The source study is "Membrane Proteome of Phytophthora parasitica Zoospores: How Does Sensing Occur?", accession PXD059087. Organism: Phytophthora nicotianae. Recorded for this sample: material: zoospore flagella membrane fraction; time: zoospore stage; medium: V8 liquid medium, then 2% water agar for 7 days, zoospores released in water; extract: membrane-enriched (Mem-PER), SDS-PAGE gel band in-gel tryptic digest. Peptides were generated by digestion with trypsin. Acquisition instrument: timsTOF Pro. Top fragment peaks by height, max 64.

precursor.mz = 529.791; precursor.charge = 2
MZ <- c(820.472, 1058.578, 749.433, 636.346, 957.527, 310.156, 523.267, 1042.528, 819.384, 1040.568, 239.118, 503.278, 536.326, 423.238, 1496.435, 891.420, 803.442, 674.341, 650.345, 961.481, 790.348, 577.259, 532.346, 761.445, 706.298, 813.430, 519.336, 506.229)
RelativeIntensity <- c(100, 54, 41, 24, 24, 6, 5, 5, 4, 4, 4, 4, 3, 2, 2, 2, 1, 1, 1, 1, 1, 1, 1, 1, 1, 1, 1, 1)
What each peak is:
y4 523.267
y5 +L 636.346
y6 +I 749.433
y7 +A 820.472
y8 +H 957.527
b2 +TH 239.118
b3 +A 310.156
b4 +I 423.238
b5 +L 536.326
b7 +NY 813.430
y4-17 506.229
y7-17 803.442
prec 1058.578
Top candidate: THAILNYAR - 0.99
Theoretical neutral mass: 1057.5669 Da; Matched intensity: 90%; Bond coverage: 6 of 8; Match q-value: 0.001; Observed mass: 1057.567 Da